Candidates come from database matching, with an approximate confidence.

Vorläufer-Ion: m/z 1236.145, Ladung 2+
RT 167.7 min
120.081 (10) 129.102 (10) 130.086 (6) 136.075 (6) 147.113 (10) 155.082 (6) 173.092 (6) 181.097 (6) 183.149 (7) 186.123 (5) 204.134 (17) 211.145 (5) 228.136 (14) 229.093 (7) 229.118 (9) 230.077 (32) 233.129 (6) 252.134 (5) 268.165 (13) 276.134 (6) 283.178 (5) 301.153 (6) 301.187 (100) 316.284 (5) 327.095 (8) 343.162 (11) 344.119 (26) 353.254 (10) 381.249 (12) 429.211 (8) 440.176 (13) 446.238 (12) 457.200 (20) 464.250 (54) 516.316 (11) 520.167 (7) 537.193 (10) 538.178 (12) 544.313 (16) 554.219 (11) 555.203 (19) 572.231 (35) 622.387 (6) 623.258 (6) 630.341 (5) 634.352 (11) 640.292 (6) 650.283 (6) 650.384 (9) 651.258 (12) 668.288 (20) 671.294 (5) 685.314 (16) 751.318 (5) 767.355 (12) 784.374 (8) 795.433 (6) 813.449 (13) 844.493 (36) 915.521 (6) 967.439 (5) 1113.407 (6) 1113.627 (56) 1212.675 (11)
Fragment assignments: 147.113 [y1 +K] | 204.134 [y2 +G] | 301.187 [y3 +P] | 464.250 [y4 +Y] | 634.352 [y6 +GI] | 844.493 [y8 +PL] | 915.521 [y9 +A] | 1113.627 [y11 +PT] | 230.077 [b2 +DN] | 344.119 [b3 +N] | 457.200 [b4 +L] | 572.231 [b5 +D] | 685.314 [b6 +I] | 784.374 [b7 +V] | 129.102 [y1-H2O] | 130.086 [y1-NH3] | 186.123 [y2-H2O] | 283.178 [y3-H2O] | 446.238 [y4-H2O] | 327.095 [b3-NH3] | 440.176 [b4-NH3] | 554.219 [b5-H2O] | 555.203 [b5-NH3] | 668.288 [b6-NH3] | 767.355 [b7-NH3] | 967.439 [b9-NH3] | 429.211 [a4] | 155.082 [PG internal] | 173.092 [TA internal] | 183.149 [PL-CO internal] | 211.145 [PL internal] | 228.136 [NL internal] | 229.093 [NN internal] | 229.118 [LD internal] | 268.165 [PLG internal] | 276.134 [FQ internal] | 343.162 [NLD internal] | 381.249 [PLGI internal] | 544.313 [PLGIY internal] | 120.081 [immonium F] | 136.075 [immonium Y]
Putative IDs:
  DNNLDIVEAFQVPTAPLGIYPGK, near certain
Modified residues: none | Calculated mass: 2470.2744 Da | Explained intensity: 80% | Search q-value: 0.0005 | Precursor neutral mass: 2470.275 Da | Stretches of unproven order: D1-N2, E8-V12, P13-T14, P16-L17, G18-I19

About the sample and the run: The enzyme used for digestion was trypsin. The peptide ions were fragmented by HCD; the mass spectrometer was Q Exactive.